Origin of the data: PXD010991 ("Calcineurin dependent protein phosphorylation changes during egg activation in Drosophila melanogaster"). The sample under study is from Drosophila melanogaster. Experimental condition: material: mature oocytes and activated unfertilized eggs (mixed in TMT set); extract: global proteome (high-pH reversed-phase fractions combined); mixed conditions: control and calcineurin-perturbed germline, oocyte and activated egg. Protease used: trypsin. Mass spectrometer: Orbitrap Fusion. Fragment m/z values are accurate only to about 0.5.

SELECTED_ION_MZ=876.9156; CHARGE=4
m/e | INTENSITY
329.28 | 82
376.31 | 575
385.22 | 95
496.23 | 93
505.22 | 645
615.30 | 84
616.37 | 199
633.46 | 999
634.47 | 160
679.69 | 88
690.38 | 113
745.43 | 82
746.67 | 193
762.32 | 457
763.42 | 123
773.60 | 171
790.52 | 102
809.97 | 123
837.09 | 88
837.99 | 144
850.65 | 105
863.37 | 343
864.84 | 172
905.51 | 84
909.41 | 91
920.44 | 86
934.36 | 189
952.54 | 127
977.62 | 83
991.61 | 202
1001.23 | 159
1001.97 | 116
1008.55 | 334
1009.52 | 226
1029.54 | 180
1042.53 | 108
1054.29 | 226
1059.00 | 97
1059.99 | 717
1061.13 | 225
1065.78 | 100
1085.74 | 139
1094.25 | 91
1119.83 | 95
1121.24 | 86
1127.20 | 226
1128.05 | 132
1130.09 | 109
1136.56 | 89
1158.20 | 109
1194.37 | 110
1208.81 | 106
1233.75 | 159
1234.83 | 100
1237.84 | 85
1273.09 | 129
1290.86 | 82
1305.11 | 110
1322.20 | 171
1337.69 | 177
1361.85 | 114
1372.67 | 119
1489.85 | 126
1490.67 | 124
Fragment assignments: 376.31 y1, 505.22 y2, 633.46 y3, 762.32 y4, 863.37 y5, 991.61 y6, 1119.83 y7, 1136.56 y16^2, 1059.99 y24^3, 329.28 b3, 1233.75 b11, 1489.85 b13, 1065.78 b18^2, 616.37 y3-NH3, 745.43 b13^2 or y4-NH3, 1008.55 b9 or y14^2, 634.47 y3 isotope, 763.42 y4 isotope, 1234.83 b11 isotope, 1490.67 b13 isotope
Possible sequences:
1. [+42.0106]-SAQPSPHM[+15.9949]NPQQQQQQQQQQQQTEQEK[+229.1629]	90%
Modifications: acetylation on the N-terminus, oxidation on M8 and a TMT 6/10/11-plex tag on K27; Monoisotopic mass: 3503.6287 Da; Error: +1.3 ppm; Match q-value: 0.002; Organism: Drosophila melanogaster; Precursor neutral mass: 3503.633 Da